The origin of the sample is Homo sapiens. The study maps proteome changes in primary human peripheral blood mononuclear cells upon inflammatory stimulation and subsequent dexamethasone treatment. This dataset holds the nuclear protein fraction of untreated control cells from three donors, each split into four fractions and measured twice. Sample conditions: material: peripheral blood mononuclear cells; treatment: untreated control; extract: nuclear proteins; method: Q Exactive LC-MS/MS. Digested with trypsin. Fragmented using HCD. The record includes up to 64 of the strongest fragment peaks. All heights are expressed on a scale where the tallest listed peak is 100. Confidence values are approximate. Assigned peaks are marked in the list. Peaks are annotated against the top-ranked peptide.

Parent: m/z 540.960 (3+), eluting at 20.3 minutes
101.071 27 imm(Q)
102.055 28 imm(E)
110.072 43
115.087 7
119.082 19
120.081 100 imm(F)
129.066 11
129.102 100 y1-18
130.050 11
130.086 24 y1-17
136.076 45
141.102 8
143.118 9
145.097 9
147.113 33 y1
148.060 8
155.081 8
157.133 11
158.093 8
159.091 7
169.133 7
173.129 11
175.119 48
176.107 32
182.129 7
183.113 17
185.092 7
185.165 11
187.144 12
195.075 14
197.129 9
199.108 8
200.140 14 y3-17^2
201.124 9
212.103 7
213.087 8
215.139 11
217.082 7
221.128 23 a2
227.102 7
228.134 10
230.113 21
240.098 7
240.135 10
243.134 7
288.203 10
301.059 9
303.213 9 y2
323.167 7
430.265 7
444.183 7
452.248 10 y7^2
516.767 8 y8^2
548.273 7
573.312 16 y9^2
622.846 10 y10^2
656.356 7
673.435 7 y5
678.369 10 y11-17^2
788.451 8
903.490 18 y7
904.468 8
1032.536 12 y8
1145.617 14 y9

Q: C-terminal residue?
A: K = lysine.

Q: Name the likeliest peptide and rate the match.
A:
1. FTQVLEDDEKIRK | 99%

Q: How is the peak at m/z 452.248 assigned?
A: m/z 452.248: y7^2, the last 7 residues (DDEKIRK), charge 2+.

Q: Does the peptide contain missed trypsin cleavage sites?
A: 2, namely after K10 and R12.